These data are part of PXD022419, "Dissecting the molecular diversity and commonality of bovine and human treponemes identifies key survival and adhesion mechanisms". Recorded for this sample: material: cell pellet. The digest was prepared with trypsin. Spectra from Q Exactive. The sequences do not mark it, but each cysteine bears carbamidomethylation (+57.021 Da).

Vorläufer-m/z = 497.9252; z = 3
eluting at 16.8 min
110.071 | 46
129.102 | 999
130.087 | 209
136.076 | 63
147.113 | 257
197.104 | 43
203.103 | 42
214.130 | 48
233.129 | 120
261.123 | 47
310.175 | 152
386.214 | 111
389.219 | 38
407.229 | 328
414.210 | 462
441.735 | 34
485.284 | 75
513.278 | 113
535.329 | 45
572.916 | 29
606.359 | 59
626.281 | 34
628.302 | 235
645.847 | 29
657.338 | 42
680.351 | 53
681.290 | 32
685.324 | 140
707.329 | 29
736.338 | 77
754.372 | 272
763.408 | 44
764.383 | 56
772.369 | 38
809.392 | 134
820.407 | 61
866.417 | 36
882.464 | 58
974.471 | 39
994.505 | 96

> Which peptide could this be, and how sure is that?
GRAEVN(+0.98)GSNAKPYK (99%)

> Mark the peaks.
* 129.102 = y(1)-H2O
* 130.087 = y(1)-NH3
* 136.076 = Imm-Y
* 147.113 = y(1)
* 197.104 = b(2)-NH3
* 214.130 = b(2)
* 233.129 = int(PY-CO)
* 261.123 = int(PY)
* 310.175 = y(2)
* 386.214 = a(4)
* 389.219 = y(3)-H2O
* 407.229 = y(3)
* 414.210 = b(4)
* 485.284 = a(5)
* 513.278 = b(5)
* 535.329 = y(4)
* 606.359 = y(5)
* 628.302 = b(6)
* 685.324 = b(7)
* 772.369 = b(8)

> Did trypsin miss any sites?
1, after R2.

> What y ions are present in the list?
y1, y2, y3, y4 and y5.

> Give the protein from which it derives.
Large ribosomal subunit protein uL4 (rplD, A0AA87NSG3, Treponema medium), residues 52 to 65.